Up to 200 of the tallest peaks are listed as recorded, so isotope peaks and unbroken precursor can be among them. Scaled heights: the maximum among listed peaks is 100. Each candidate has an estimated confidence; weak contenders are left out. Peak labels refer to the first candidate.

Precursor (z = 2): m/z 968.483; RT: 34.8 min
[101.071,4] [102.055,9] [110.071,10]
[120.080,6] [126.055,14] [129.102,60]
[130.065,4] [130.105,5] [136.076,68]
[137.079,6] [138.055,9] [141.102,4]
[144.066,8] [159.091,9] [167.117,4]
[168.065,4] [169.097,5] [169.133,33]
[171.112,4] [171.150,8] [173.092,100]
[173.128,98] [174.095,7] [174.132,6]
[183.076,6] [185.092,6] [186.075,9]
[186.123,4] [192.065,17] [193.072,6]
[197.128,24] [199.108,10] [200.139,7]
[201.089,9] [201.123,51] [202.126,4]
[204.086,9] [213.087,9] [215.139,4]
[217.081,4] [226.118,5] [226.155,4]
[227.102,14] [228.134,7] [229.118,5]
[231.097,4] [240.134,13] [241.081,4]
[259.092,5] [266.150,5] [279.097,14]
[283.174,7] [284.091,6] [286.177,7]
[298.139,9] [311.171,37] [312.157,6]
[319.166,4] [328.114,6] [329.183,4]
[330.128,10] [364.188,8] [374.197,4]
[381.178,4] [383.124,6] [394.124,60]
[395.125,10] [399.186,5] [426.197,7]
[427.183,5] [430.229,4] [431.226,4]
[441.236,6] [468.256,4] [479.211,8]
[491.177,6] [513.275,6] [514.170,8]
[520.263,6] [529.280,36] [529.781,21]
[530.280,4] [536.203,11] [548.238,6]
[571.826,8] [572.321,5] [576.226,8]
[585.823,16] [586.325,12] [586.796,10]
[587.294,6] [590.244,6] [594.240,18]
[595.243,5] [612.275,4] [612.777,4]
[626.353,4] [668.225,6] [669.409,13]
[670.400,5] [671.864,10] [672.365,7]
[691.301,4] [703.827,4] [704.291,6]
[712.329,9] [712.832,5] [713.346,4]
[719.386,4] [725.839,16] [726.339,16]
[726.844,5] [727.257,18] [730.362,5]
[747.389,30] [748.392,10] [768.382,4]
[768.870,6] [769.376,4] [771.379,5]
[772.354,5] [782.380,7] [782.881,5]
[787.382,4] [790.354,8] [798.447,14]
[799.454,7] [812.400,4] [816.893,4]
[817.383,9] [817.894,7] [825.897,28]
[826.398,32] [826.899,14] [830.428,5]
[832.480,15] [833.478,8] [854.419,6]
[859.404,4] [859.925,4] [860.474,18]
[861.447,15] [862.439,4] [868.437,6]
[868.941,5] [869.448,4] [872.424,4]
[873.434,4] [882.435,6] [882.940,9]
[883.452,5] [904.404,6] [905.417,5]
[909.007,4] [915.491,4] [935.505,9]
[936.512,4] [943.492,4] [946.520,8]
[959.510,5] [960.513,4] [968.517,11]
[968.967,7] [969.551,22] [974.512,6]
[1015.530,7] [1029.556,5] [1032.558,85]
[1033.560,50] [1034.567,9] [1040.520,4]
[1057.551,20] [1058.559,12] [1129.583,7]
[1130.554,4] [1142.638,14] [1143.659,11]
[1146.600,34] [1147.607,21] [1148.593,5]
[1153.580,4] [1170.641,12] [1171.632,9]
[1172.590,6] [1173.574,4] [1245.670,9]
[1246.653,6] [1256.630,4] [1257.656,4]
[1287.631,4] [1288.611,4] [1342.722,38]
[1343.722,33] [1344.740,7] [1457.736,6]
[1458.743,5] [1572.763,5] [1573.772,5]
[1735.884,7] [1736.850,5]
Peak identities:
173.092  y2 +PG
286.177  y3 +I
669.409  y6 +RIN
798.447  y7 +E
935.505  y8 +H
468.256  y8²⁺
1032.558  y9 +P
1146.600  y10 +N
1245.670  y11 +V
1342.722  y12 +P
671.864  y12²⁺
1457.736  y13 +D
1572.763  y14 +D
201.123  b2 +SI
364.188  b3 +Y
479.211  b4 +D
594.240  b5 +D
790.354  b7 +PV
904.404  b8 +N
712.329  b12²⁺
768.870  b13²⁺ +I
825.897  b14²⁺ +N
882.435  b15²⁺ +I
1015.530  y9-NH3
1129.583  y10-NH3
576.226  b5-H2O
772.354  b7-H2O
703.827  b12-NH3²⁺
816.893  b14-H2O²⁺
817.383  b14-NH3²⁺
173.128  a2
169.133  int PV-CO
185.092  int DP-CO
197.128  int PV
200.139  int IN-CO
213.087  int DP
228.134  int IN
279.097  int YD
311.171  int PVN
312.157  int DPV
328.114  int DDP
394.124  int YDD
426.197  int DPVN
427.183  int DDPV
491.177  int YDDP
513.275  int ERIN
520.263  int PHER
747.389  int PHERIN
102.055  immonium E
110.071  immonium H
136.076  immonium Y
137.079  immonium Y+i
174.095  y2+i
174.132  a2+i
202.126  b2+i
395.125  int YDD+i
595.243  b5+i
672.365  y12²⁺+i
712.832  b12²⁺+i
748.392  int PHERIN+i
769.376  b13²⁺+i
799.454  y7+i
826.398  b14²⁺+i
826.899  b14²⁺+2i
882.940  b15²⁺+i
936.512  y8+i
1033.560  y9+i
1034.567  y9+2i
1147.607  y10+i
1343.722  y12+i
1458.743  y13+i
1573.772  y14+i
Rank 1: SIYDDPVNPHERINIPG
How sure: 99%
Chemical formula: C85H130N24O28; Theoretical neutral mass: 1934.9486 Da; Backbone bonds with an ion: 14 of 16; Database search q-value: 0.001; Protein: Uncharacterized protein LOC103524647 isoform X1 (LOC103524647, A0A1S3DUM4); Residues: 87-103

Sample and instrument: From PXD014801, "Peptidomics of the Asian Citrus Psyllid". This one is from Diaphorina citri. Which protease was used? None; the peptides were measured undigested. Spectra were acquired on Orbitrap Fusion Lumos.